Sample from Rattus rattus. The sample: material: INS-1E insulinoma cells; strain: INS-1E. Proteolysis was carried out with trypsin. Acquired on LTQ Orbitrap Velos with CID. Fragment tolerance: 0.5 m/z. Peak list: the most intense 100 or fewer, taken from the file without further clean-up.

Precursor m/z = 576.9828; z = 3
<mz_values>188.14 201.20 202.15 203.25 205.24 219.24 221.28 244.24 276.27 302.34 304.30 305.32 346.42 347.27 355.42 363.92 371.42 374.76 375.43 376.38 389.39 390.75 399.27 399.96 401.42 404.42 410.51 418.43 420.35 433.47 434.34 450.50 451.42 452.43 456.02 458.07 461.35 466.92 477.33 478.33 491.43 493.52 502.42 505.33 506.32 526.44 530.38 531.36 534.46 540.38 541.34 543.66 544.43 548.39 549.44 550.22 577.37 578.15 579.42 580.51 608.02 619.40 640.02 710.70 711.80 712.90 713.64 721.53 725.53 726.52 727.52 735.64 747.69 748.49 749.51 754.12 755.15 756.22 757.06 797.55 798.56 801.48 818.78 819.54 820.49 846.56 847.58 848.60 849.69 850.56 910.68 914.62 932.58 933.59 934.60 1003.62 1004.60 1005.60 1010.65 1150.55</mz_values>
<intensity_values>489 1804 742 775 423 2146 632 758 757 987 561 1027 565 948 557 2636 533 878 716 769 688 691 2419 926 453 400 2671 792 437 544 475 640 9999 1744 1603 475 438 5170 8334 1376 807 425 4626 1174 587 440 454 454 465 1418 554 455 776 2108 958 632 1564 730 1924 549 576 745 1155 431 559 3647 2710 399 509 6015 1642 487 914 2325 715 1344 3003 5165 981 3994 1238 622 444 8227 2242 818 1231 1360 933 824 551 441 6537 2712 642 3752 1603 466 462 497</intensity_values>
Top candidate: [+304.2054]-AENEALAM[+15.9949]QK[+304.2054] (confidence 0.99)
Elemental formula: C59[13C]14H125N19[15N]2O24S
Calculated monoisotopic mass: 1727.9337 Da
Precursor mass error: -4.1 ppm
Bond coverage: 9 of 9
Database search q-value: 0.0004
Source protein: B-cell receptor-associated protein (Bcap31, A0A0G2JXK2)
Protein positions: 238-247
Order not shown by the fragments: none
Interpreted peaks: 451.42 y1 | 579.42 y2 | 726.52 y3 | 363.92 y3++ | 797.55 y4 | 399.27 y4++ | 910.68 y5 | 456.02 y5++ | 491.43 y6++ | 376.38 b1 | 505.33 b2 | 619.40 b3 | 748.49 b4 | 819.54 b5 | 410.51 b5++ | 932.58 b6 | 466.92 b6++ | 1003.62 b7 | 502.42 b7++ | 640.02 b9++ | 801.48 b5-H2O | 914.62 b6-H2O | 477.33 a2 | 452.43 y1 isotope | 580.51 y2 isotope | 727.52 y3 isotope | 749.51 b4 isotope | 798.56 y4 isotope | 820.49 b5 isotope | 933.59 b6 isotope | 1004.60 b7 isotope